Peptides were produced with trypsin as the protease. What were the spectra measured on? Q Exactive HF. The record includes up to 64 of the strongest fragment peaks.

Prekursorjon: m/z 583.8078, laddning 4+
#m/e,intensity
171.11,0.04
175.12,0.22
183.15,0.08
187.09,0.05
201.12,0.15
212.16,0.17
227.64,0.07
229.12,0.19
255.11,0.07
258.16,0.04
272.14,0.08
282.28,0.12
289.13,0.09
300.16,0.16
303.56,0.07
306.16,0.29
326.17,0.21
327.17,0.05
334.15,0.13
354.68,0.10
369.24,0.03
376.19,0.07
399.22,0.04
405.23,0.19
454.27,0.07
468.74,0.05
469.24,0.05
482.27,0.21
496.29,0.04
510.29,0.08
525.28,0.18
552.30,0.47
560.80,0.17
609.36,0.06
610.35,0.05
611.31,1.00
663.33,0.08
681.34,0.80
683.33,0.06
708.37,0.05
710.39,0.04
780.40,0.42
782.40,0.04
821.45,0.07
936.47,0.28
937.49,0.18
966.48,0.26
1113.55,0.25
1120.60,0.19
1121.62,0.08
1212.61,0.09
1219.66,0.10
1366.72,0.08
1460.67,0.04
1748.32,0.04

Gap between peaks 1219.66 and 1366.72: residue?
The spacing of 147.06 matches phenylalanine (F), whose residue mass is 147.07.

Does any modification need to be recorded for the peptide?
No, none to report.

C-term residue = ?
Arginine (R).

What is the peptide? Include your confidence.
DRPIEPLDLAVFWVEFVMR
ID confidence: 99%

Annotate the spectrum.
int(AV): 171.11
y1: 175.12
int(LD-CO): 201.12
int(LD): 229.12
b2-NH3: 255.11
b2: 272.14
y2-NH3: 289.13
int(DLA): 300.16
y2: 306.16
int(PLD): 326.17
int(FW): 334.15
b6^2+: 354.68
int(VEF): 376.19
int(DLAV): 399.22
y3: 405.23
a4: 454.27
b8^2+: 468.74
b8^2+ isotope: 469.24
b4: 482.27
int(RPIE): 496.29
int(PLDLA): 510.29
b9^2+: 525.28
y4: 552.30
b10^2+: 560.80
int(PLDLAV): 609.36
b5: 611.31
y5-H2O: 663.33
y5: 681.34
b6: 708.37
y6: 780.40
b7: 821.45
b8: 936.47
y7: 966.48
y8: 1113.55
b10: 1120.60
y9: 1212.61
b11: 1219.66
b12: 1366.72

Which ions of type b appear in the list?
b2, b4, b5, b6, b7, b8, b9, b10, b11 and b12.